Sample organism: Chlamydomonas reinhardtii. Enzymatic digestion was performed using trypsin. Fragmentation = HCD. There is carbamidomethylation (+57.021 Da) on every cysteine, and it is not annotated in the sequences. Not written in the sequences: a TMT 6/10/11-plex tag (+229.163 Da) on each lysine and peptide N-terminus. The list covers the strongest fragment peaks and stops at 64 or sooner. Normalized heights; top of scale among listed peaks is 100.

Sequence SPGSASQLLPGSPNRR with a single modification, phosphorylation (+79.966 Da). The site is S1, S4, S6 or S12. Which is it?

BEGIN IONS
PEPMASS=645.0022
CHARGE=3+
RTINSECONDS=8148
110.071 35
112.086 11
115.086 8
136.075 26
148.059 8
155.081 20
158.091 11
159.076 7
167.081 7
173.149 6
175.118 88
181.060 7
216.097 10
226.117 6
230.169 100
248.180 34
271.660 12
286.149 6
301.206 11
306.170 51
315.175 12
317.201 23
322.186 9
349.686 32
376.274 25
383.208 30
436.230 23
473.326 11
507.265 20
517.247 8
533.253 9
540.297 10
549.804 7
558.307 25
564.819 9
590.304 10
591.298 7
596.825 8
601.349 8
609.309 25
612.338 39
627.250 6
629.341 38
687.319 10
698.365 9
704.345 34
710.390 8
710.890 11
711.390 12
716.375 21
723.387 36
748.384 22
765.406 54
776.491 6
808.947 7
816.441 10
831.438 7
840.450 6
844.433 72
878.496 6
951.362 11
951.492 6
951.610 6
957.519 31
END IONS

The site of modification is S12; the peptide is SPGSASQLLPGS[Phospho]PNRR. Take y10++ at 609.309, b7+ at 844.433 and b8+ at 957.519: this evidence fits S12 and not S6. When tested against b4+ at 558.307, b7+ at 844.433 and b8+ at 957.519, the placement at S12 holds and the placement at S4 does not. With the modification on S12 there is a fit to b4+ at 558.307, b7+ at 844.433 and b8+ at 957.519; with it on S1 there is not.

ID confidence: confident, 99%
Assigned peaks: {"175.118": "y1+", "271.660": "y4++", "609.309": "y10++", "317.201": "b1+", "558.307": "b4+", "629.341": "b5+", "716.375": "b6+", "844.433": "b7+", "957.519": "b8+", "158.091": "y1-NH3+", "306.170": "y5-H3PO4++", "765.406": "y7-H3PO4+", "383.208": "y7-H3PO4++", "878.496": "y8-H3PO4+", "540.297": "b4-H2O+", "698.365": "b6-H2O+", "601.349": "a5+", "816.441": "a7+", "612.338": "parent-H3PO4+++", "155.081": "internal PG", "159.076": "internal SA", "216.097": "internal SQ", "112.086": "immonium R-NH3", "230.169": "cleaved tag"}